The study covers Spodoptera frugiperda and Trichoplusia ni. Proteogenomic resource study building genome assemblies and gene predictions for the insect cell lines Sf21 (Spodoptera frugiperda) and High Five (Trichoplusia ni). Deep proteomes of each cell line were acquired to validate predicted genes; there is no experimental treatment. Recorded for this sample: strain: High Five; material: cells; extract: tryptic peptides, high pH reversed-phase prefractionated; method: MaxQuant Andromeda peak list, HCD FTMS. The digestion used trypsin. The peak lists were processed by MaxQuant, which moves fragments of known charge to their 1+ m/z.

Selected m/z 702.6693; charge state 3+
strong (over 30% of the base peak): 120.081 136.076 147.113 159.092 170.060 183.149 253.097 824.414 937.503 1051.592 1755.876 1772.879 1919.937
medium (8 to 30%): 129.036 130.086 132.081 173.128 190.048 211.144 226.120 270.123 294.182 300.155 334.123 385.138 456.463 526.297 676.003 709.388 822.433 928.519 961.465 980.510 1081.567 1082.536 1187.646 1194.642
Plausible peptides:
- WM[+15.9949]EEQAQHLIDATTAAFK - 99%
Elemental formula: C93H140N24O30S | Intensity explained: 49% | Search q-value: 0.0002 | Source protein: U1 small nuclear ribonucleoprotein C (LOC118268322, A0A2H1WZP4) | Neutral mass: 2104.986 Da | Order not shown by the fragments: E4-Q7, H8-L9, A12-A16
Peaks accounted for: 120.08 = imm. F, 130.09 = y1-NH3, 147.11 = y1, 159.09 = imm. W, 270.12 = b2-CH4SO, 294.18 = y2, 300.16 = int(IDA), 334.12 = b2, 709.39 = y7, 822.43 = y15(2+), 824.41 = y8, 937.50 = y9, 1187.65 = y11, 1755.88 = y16-NH3, 1772.88 = y16, 1919.94 = y17